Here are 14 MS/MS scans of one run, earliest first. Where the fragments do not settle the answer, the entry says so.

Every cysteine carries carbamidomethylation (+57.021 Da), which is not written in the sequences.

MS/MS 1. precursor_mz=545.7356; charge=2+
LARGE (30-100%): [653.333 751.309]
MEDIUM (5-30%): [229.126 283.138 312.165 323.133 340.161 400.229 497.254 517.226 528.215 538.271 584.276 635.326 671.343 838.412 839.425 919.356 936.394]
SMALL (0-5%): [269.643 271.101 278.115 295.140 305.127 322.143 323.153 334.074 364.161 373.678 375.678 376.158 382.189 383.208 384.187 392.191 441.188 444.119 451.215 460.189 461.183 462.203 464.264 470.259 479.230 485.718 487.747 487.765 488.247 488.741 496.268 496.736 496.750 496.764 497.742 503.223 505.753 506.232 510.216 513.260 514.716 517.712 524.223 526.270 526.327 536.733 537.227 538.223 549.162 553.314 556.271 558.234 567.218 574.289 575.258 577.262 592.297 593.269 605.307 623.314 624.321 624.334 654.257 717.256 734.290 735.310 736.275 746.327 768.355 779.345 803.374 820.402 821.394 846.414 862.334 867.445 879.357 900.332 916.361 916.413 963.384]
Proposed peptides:
  GPGQPSS[Phospho]PQR (prob. 90%)
  GPGQPS[Phospho]SPQR (prob. 10%)
Too few site-determining ions to place the modification firmly.
Peak labels (top candidate): int PGQ = 283.14, a4 = 312.17, b4-NH3 = 323.13, b4 = 340.16, y6 2+ = 376.16, y3-NH3 = 383.21, y3 = 400.23, y8-NH3 2+ = 460.19, prec-H3PO4 2+ = 496.75, b6-H2O = 506.23, y9 2+ = 517.23, prec-H2O 2+ = 536.73, prec-NH3 2+ = 537.23, y4 = 567.22, b7-H3PO4 = 593.27, y6-H3PO4 = 653.33, y5 = 654.26, y6-NH3 = 734.29, y6 = 751.31, y8-H3PO4 = 838.41, y7-NH3 = 862.33, y7 = 879.36, b9 = 916.36, y8-NH3 = 919.36, y8 = 936.39

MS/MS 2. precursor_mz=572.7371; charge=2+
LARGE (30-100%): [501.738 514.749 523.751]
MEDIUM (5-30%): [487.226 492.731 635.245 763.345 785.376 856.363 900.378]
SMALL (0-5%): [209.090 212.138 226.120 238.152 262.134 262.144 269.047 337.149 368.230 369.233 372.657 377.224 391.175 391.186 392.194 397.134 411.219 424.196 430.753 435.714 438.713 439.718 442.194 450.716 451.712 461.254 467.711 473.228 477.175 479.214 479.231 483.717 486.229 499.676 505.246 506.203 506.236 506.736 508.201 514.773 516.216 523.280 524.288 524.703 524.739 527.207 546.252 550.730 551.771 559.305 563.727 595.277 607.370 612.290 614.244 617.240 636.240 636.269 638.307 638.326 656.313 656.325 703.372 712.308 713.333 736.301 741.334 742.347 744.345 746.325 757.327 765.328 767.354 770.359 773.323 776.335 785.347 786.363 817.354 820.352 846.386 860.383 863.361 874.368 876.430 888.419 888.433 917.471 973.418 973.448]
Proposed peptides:
  TS[Phospho]LKEDEDK (prob. 75%)
  T[Phospho]SLKEDEDK (prob. 25%)
Too few site-determining ions to place the modification firmly.
Peak labels (top candidate): y2 = 262.14, y3 = 391.19, y7 2+ = 438.71, y8-H3PO4 2+ = 473.23, y4 = 506.20, prec-H3PO4 2+ = 523.75, prec-H2O 2+ = 563.73, y5-H2O = 617.24, y5 = 635.25, b6-H3PO4 = 656.33, b6-H2O = 736.30, y6-NH3 = 746.33, y6 = 763.35, b7-H3PO4 = 785.38, y7 = 876.43, b8-H3PO4 = 900.38

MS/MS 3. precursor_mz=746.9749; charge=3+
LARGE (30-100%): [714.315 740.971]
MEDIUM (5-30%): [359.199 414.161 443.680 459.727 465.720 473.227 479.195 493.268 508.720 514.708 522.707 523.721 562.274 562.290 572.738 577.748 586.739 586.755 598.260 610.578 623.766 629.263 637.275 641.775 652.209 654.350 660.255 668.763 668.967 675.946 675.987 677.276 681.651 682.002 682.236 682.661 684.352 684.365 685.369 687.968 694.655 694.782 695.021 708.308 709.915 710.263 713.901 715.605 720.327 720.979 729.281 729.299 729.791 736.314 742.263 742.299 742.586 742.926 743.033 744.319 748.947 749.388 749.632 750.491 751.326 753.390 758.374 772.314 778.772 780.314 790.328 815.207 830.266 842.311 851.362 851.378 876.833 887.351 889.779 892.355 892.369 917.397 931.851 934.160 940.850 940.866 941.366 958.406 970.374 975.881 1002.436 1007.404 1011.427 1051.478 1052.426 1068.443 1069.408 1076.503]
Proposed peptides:
  HAQRS[Phospho]PEASQTDS[Phospho]PVESPR (prob. 98%)
Peak labels: y3 = 359.20, b7 2+ = 443.68, b8 2+ = 479.20, b4 = 493.27, b9 2+ = 522.71, b5-H3PO4 = 562.29, b10-H2O 2+ = 577.75, b10 2+ = 586.74, y10 2+ = 598.26, b11 2+ = 637.28, y11 2+ = 641.78, b5 = 660.26, y12-NH3 2+ = 668.76, y12 2+ = 677.28, y6 = 684.37, b12 2+ = 694.78, prec-H3PO4 3+ = 714.32, b13-H3PO4 2+ = 729.30, prec-H2O 3+ = 740.97, y7-H3PO4 = 753.39, y14 2+ = 790.33, y7 = 851.36, b16-H2O 2+ = 931.85, b16 2+ = 940.87, b16 2+ isotope = 941.37, b17-NH3 2+ = 975.88, y18-H3PO4 2+ = 1002.44, y17-NH3 2+ = 1007.40

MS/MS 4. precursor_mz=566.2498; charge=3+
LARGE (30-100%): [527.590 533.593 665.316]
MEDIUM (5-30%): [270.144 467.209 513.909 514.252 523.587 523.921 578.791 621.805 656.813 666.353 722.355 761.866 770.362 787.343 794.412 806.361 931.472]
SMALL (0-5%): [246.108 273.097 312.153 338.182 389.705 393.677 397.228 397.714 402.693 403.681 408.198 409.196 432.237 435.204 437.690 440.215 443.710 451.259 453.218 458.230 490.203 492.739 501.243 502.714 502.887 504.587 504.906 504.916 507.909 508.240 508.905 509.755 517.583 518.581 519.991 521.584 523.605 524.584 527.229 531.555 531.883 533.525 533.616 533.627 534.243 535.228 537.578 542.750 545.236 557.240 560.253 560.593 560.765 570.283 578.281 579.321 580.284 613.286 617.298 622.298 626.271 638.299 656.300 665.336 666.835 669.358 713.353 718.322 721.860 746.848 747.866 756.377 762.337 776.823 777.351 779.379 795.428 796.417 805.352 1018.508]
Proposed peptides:
  S[Phospho]SLSSHSHQSQIYR (prob. 50%)
  SS[Phospho]LSSHSHQSQIYR (prob. 45%)
Too few site-determining ions to place the modification firmly.
Peak labels (top candidate): b3-H3PO4 = 270.14, y2 = 338.18, y6 2+ = 397.71, y3 = 451.26, b9-H3PO4 2+ = 467.21, y8-NH3 2+ = 501.24, y8 2+ = 509.76, prec-H3PO4 3+ = 533.59, prec-H2O 3+ = 560.25, y9 2+ = 578.28, y4 = 579.32, y10-NH3 2+ = 613.29, y10 2+ = 621.81, y11-H2O 2+ = 656.30, y11-NH3 2+ = 656.81, y11 2+ = 665.32, y5 = 666.35, y12-NH3 2+ = 713.35, y12 2+ = 721.86, y13-H2O 2+ = 756.38, y6 = 794.41, b8-H3PO4 = 805.35, y7 = 931.47, y8 = 1018.51

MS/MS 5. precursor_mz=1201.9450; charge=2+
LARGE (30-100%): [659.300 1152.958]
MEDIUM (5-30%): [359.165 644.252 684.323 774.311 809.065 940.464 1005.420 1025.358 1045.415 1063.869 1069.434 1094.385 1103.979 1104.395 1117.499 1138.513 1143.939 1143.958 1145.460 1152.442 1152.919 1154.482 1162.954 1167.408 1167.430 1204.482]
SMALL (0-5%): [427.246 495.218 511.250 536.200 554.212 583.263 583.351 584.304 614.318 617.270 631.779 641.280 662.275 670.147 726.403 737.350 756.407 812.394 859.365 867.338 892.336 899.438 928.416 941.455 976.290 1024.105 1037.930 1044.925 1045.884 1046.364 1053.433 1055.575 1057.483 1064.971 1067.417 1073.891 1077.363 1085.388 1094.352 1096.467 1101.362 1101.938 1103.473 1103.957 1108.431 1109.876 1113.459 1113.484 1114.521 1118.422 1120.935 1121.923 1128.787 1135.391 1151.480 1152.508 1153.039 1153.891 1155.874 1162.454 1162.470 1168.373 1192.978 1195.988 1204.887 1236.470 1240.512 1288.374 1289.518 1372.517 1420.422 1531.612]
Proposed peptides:
  RGPAETAAADS[Phospho]EPDT[Phospho]DPEEER (prob. 60%)
Peak labels: y5-H2O = 641.28, y5 = 659.30, b8-NH3 = 737.35, y6 = 774.31, b10 = 940.46, y9-H3PO4 = 1069.43, b12-H3PO4 = 1138.51, prec-H3PO4 2+ = 1152.96, y9 = 1167.43, b12 = 1236.47, b15-H3PO4 = 1531.61

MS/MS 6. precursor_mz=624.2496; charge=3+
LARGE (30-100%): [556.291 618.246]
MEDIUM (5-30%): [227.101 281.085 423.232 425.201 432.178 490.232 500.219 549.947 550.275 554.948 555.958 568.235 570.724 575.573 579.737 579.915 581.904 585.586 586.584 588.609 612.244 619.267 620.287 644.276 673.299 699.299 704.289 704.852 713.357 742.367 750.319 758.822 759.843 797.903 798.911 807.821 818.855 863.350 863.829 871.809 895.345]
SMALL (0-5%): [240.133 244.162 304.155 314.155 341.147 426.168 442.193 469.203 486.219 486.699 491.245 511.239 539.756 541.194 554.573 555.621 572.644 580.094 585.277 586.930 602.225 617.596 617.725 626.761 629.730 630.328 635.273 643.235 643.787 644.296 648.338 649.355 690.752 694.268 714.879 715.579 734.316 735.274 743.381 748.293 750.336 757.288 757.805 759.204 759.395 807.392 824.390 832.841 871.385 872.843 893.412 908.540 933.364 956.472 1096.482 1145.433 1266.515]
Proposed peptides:
  QQTEKPES[Phospho]EDEWER (prob. 99%)
Peak labels: b3-NH3 = 341.15, y6 2+ = 432.18, b4-H2O = 469.20, y3 = 490.23, y9-H3PO4 2+ = 579.74, b10-H2O 2+ = 617.73, prec-H2O 3+ = 618.25, y10-H3PO4 2+ = 643.79, y5 = 734.32, y11-H2O 2+ = 748.29, y11 2+ = 757.29, y12-H3PO4 2+ = 758.82, y12 2+ = 807.82, b7-NH3 = 824.39, y6 = 863.35

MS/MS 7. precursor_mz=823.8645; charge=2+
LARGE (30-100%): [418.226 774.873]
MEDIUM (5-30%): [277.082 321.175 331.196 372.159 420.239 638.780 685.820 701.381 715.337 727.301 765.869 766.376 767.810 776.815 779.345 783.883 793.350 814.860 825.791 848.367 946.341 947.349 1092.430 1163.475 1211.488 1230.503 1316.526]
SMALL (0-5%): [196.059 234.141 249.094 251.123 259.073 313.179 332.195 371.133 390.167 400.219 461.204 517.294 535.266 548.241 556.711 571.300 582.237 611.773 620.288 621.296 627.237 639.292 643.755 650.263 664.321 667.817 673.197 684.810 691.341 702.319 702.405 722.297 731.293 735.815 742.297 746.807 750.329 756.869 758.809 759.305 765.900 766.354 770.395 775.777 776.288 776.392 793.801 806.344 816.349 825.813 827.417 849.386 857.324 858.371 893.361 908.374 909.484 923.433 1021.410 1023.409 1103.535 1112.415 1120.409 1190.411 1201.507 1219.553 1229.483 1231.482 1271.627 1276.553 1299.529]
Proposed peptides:
  FMEQSRS[Phospho]PSVSPSK (prob. 98%)
Peak labels: y2 = 234.14, a2 = 251.12, y3-H2O = 313.18, y3 = 331.20, y4-H2O = 400.22, y4 = 418.23, y5 = 517.29, b9-H2O 2+ = 556.71, y11-H3PO4 2+ = 571.30, y11-NH3 2+ = 611.77, y11 2+ = 620.29, b11-NH3 2+ = 650.26, y12 2+ = 684.81, y7 = 701.38, b13-NH3 2+ = 742.30, y13 2+ = 750.33, y8-H3PO4 = 770.40, prec-H3PO4 2+ = 774.87, b6 = 779.35, prec-H2O 2+ = 814.86, b7-H3PO4 = 848.37, b7 = 946.34, b9-H2O = 1112.42, a10 = 1201.51, b10-H2O = 1211.49, b10 = 1229.48, b11 = 1316.53

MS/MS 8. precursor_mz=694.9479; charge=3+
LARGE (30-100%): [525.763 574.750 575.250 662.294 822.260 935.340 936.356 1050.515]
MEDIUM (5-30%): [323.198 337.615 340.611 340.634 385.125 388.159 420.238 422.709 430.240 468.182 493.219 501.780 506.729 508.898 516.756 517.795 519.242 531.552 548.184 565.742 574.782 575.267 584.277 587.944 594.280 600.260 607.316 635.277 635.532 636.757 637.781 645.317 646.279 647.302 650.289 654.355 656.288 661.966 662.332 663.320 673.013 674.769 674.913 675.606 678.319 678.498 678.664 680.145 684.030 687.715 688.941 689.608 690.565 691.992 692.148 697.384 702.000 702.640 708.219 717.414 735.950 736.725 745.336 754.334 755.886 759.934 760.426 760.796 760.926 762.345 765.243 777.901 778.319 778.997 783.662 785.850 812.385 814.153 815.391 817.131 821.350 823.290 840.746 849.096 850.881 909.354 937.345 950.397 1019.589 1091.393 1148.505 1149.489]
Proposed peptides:
  HSYCCGGLPTES[Phospho]PHSSVK (prob. 98%)
Peak labels: b3 = 388.16, y4 = 420.24, b8 2+ = 468.18, y10-H3PO4 2+ = 525.76, b4 = 548.18, y10-H2O 2+ = 565.74, y10 2+ = 574.75, y10 2+ isotope = 575.25, y6 = 654.36, prec-H3PO4 3+ = 662.29, prec-H2O 3+ = 688.94, b5 = 708.22, b6 = 765.24, y7 = 821.35, b7 = 822.26, b14-H2O 2+ = 823.29, b8 = 935.34, y8 = 950.40, y10-H3PO4 = 1050.52, y10 = 1148.51

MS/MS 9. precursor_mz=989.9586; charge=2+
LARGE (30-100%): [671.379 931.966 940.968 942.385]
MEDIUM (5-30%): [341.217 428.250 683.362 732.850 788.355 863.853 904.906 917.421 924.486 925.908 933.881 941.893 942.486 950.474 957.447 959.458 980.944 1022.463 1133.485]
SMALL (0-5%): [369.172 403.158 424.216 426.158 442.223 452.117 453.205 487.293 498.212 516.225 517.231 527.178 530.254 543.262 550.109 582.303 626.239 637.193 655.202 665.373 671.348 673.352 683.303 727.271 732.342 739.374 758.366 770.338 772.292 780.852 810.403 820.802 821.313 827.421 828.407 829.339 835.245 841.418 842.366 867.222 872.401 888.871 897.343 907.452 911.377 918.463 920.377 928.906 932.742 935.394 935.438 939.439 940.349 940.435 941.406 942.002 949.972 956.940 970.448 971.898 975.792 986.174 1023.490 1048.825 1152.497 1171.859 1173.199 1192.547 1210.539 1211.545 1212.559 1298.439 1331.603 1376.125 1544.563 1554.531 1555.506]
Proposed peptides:
  LGSEEPSKEPSS[Phospho]PSAQLR (prob. 75%)
  LGSEEPSKEPS[Phospho]SPSAQLR (prob. 15%)
Too few site-determining ions to place the modification firmly.
Peak labels (top candidate): b4-H2O = 369.17, y4 = 487.29, b5-H2O = 498.21, b5 = 516.23, y6 = 671.38, y13-H3PO4 2+ = 683.36, y13 2+ = 732.34, y14-NH3 2+ = 788.36, b8-H2O = 810.40, y8-H3PO4 = 827.42, b8 = 828.41, y16 2+ = 904.91, y9-H3PO4 = 924.49, b9-H2O = 939.44, b9-NH3 = 940.44, prec-H3PO4 2+ = 940.97, b9 = 957.45, prec-H2O 2+ = 980.94, y9 = 1022.46, y10-H2O = 1133.49, b12-H3PO4 = 1210.54, b12-H3PO4 isotope = 1211.55

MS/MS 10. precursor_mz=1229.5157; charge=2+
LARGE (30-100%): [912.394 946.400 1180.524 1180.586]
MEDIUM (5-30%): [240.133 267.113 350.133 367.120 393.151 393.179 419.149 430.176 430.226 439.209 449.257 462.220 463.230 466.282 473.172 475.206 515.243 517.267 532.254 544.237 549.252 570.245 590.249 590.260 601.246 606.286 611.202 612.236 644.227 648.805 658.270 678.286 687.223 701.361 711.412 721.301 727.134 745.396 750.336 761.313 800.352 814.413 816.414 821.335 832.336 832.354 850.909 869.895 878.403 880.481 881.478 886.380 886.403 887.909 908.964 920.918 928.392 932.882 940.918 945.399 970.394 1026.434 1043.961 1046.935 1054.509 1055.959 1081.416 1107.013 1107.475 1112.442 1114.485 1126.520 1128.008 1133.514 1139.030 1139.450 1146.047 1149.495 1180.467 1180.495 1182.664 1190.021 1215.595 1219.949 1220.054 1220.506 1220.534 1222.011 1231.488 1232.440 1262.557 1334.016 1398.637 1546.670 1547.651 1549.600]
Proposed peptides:
  SFDLGS[Phospho]PKPGDETTPQGDSADEK (prob. 85%)
Peak labels: b3 = 350.13, int S[Phospho]PK = 393.15, y4 = 462.22, y5 = 549.25, int PGDETT = 601.25, y7 = 721.30, b8-H3PO4 = 814.41, y8-NH3 = 832.34, y17 2+ = 886.40, b8 = 912.39, y18-H3PO4 2+ = 920.92, y9-H2O = 928.39, y9 = 946.40, b22-H3PO4 2+ = 1107.48, prec-H3PO4 2+ = 1180.52, prec-H2O 2+ = 1220.51, y15 = 1546.67

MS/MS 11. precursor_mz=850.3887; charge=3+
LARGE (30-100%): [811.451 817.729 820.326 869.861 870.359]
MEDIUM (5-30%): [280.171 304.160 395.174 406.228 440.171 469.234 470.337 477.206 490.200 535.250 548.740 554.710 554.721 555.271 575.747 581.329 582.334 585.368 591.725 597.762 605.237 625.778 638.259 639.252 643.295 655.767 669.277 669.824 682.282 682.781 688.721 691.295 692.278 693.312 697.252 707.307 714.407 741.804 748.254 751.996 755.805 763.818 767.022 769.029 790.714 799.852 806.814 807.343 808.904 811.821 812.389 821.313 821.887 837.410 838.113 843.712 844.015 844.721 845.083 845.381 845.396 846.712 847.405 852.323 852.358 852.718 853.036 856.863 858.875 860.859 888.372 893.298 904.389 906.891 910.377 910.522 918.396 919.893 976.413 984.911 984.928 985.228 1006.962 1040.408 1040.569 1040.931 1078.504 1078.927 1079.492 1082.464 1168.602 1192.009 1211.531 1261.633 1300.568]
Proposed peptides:
  KVS[Phospho]GDSSHTETTAEEVPEDPLLK (prob. 45%)
  KVSGDS[Phospho]SHTETTAEEVPEDPLLK (prob. 25%)
  KVSGDSS[Phospho]HTETTAEEVPEDPLLK (prob. 20%)
Too few site-determining ions to place the modification firmly.
Peak labels (top candidate): b3 = 395.17, y7 2+ = 406.23, b5-H3PO4 = 469.23, y4 = 470.34, b9 2+ = 490.20, b10 2+ = 554.72, y5 = 585.37, b11 2+ = 605.24, b7-H3PO4 = 643.30, b12 2+ = 655.77, b13-H2O 2+ = 682.28, b13-NH3 2+ = 682.78, b13 2+ = 691.30, y6 = 714.41, b14 2+ = 755.81, y7 = 811.45, b15-NH3 2+ = 811.82, prec-H3PO4 3+ = 817.73, b15 2+ = 820.33, prec-NH3 3+ = 844.72, b16-H2O 2+ = 860.86, b16 2+ = 869.86, b16 2+ isotope = 870.36, y8 = 910.52, b17 2+ = 918.40, b19 2+ = 1040.41, y10 = 1168.60

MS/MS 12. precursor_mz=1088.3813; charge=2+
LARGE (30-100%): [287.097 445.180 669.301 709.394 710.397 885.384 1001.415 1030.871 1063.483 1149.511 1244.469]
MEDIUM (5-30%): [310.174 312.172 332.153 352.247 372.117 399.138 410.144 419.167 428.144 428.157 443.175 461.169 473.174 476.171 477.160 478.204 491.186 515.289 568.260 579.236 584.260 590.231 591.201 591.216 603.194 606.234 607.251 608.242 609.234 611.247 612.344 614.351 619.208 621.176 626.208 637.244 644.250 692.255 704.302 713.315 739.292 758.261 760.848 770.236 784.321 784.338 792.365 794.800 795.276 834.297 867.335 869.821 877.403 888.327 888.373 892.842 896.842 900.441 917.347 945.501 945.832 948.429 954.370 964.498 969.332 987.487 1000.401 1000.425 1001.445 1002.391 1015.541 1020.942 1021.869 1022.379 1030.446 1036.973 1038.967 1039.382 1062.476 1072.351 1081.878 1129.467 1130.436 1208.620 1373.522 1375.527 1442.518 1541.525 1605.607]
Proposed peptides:
  GDNWYS[Phospho]EDEDTDTEEYK (prob. 99%)
Peak labels: b3 = 287.10, y2 = 310.17, a4 = 445.18, b4 = 473.17, y4 = 568.26, b5-NH3 = 619.21, y5 = 669.30, y6 = 784.34, b7-H3PO4 = 834.30, y7 = 885.38, y8 = 1000.40, prec-H3PO4 2+ = 1039.38, y9 = 1129.47, y10 = 1244.47, y11 = 1373.52, y12-H3PO4 = 1442.52, y13-H3PO4 = 1605.61

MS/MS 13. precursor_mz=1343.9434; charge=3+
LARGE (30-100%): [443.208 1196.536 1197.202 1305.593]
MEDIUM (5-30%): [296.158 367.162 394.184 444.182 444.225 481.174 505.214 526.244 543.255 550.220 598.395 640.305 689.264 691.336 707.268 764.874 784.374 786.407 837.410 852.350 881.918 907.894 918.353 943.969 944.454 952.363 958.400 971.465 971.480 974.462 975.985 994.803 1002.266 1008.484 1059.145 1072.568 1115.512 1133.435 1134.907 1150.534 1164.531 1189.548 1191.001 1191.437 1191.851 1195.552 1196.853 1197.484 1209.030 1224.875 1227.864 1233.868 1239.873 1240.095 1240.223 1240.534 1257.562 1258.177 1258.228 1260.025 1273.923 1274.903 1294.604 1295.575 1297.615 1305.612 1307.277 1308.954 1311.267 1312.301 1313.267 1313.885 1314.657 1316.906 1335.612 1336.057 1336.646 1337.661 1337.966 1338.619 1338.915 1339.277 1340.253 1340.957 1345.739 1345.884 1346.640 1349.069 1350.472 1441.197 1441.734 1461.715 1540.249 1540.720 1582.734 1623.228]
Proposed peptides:
  [Acetyl]-ATVEPETT[Phospho]PTPNPPTTEEEKTESNQEVANPEHYIK (prob. 55%)
  [Acetyl]-ATVEPETTPT[Phospho]PNPPTTEEEKTESNQEVANPEHYIK (prob. 25%)
  [Acetyl]-ATVEPET[Phospho]TPTPNPPTTEEEKTESNQEVANPEHYIK (prob. 5%)
Too few site-determining ions to place the modification firmly.
Peak labels (top candidate): b3-H2O = 296.16, b4 = 443.21, y13 2+ = 764.87, y6 = 786.41, y16 2+ = 943.97, y8 = 971.48, y17 2+ = 1008.48, prec-H3PO4 3+ = 1311.27, y23 2+ = 1335.61, y25 2+ = 1441.20, y12 = 1441.73, y27 2+ = 1540.25

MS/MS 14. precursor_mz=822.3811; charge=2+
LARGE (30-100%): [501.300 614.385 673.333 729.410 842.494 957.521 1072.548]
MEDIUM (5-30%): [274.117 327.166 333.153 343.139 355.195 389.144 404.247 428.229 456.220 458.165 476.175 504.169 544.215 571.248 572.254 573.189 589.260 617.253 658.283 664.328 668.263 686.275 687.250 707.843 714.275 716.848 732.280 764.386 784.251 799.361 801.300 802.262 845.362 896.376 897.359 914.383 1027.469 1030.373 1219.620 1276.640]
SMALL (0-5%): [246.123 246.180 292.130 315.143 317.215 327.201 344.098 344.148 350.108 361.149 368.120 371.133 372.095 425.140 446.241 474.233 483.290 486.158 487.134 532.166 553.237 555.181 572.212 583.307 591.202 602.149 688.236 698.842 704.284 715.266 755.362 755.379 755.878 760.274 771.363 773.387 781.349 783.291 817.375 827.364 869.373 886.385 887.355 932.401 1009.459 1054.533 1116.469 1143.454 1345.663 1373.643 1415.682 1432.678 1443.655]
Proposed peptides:
  LSS[Phospho]GFDDIDLPSAVK (prob. 95%)
Peak labels: y2 = 246.18, y3 = 317.22, b4-H3PO4 = 327.17, b3-H2O = 350.11, int PSAV = 355.20, b3 = 368.12, int S[Phospho]GF = 372.10, y4 = 404.25, b4 = 425.14, b5-H3PO4 = 474.23, y5-H2O = 483.29, y5 = 501.30, a5 = 544.22, b5 = 572.21, b6-H3PO4 = 589.26, y6 = 614.39, y13-H3PO4 2+ = 673.33, b7-H3PO4 = 704.28, y14-H3PO4 2+ = 716.85, y7 = 729.41, prec-H3PO4 2+ = 773.39, b7-H2O = 784.25, b7 = 802.26, b8-H3PO4 = 817.38, y8 = 842.49, b9-H3PO4 = 932.40, y9 = 957.52, b9 = 1030.37, y10-H2O = 1054.53, y10 = 1072.55, b10 = 1143.45, y11 = 1219.62, y12 = 1276.64, y13-H3PO4 = 1345.66, y14-H3PO4 = 1432.68

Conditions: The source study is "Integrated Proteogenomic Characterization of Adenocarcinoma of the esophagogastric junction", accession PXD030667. The material is from Homo sapiens. The peptides come from proteins digested with trypsin. The instrument used was autoflex.